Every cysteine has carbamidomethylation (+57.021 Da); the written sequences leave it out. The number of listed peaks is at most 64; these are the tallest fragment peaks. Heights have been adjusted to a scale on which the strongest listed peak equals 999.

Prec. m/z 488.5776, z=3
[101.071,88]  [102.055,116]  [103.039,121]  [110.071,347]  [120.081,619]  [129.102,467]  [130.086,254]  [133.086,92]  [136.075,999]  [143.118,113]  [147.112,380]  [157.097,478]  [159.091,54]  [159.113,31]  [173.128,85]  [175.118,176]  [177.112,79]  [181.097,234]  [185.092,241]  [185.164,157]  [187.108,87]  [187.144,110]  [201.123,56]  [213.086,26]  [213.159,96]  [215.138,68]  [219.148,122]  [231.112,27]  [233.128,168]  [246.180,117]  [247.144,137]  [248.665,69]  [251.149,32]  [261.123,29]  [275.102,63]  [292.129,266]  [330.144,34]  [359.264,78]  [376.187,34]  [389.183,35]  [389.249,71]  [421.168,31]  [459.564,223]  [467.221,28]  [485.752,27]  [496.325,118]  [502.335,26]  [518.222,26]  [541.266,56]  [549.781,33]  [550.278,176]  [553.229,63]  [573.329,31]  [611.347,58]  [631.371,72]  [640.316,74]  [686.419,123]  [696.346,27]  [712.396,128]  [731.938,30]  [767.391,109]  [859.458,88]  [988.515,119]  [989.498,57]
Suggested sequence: SPYQEFTDHLVK
ID confidence: very strong
Modified residues: none
Chemical formula: C67H98N16O21
Precursor error: +1.2 ppm
Matched intensity: 73%
Cleavages seen: 10 of 11
Protein: Small ribosomal subunit protein uS5 (RPS2, P15880)
Organism: Homo sapiens
Measured neutral mass: 1462.711 Da
Fragment annotation: 101.071 (imm Q); 102.055 (imm E); 110.071 (imm H); 120.081 (imm F); 129.102 (y1-H2O); 130.086 (y1-NH3); 136.075 (imm Y); 147.112 (y1); 157.097 (a2); 185.092 (b2); 185.164 (internal LV-CO); 213.159 (internal LV); 233.128 (internal PY-CO); 246.180 (y2); 248.665 (y4^2+); 251.149 (internal HL); 261.123 (internal PY); 292.129 (internal YQ); 330.144 (b3-H2O); 359.264 (y3); 389.183 (internal PYQ); 421.168 (internal YQE); 459.564 (y11^3+); 467.221 (internal TDHL); 485.752 (y8-H2O^2+); 496.325 (y4); 518.222 (internal PYQE); 549.781 (y9-H2O^2+); 550.278 (y9-NH3^2+); 553.229 (b9^2+); 611.347 (y5); 640.316 (y10^2+); 712.396 (y6); 859.458 (y7); 988.515 (y8)

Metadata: The sample was prepared from Homo sapiens. Experimental condition: strain: M9-ENL1; material: cell lysate; extract: neutravidin pull-down with biotinylated micheliolide probe. The protease here was trypsin. Mass spectrometer: Q Exactive Plus. Fragmentation method: HCD.